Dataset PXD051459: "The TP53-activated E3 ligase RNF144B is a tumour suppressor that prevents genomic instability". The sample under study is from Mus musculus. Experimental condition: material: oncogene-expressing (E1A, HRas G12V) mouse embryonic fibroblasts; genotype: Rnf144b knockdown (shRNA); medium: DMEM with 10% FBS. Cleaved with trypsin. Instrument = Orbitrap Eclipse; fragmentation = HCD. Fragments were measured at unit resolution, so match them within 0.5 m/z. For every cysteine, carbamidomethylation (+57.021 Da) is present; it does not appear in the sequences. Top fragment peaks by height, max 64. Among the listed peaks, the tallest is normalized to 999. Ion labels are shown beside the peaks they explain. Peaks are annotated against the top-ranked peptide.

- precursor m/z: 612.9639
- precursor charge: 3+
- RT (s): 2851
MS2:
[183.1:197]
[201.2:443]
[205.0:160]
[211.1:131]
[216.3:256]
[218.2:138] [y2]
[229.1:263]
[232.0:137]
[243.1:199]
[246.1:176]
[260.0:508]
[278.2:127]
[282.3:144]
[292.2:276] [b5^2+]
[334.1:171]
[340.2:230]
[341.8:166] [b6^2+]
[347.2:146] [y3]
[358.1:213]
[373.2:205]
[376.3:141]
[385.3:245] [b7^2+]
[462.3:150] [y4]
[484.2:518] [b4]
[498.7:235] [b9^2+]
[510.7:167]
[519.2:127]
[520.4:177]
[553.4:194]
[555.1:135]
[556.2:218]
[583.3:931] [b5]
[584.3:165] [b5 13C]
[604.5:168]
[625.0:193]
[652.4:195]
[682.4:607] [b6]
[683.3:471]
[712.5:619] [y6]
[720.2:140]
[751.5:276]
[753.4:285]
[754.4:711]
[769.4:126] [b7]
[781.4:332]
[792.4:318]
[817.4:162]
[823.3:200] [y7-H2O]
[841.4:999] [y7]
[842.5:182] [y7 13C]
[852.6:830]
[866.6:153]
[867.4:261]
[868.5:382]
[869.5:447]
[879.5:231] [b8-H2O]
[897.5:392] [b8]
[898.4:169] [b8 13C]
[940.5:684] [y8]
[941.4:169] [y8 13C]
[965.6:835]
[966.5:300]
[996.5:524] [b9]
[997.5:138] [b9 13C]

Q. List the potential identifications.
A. {"HAQFVVSQVESYDEAK": 0.99}

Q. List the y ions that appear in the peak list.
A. y2, y3, y4, y6, y7 and y8.

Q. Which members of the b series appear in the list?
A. b4, b5, b6, b7, b8 and b9.

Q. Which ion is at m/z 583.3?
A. m/z 583.3 = b5; the first 5 residues (HAQFV), charge 1+.

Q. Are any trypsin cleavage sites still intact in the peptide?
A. Missed sites: 0.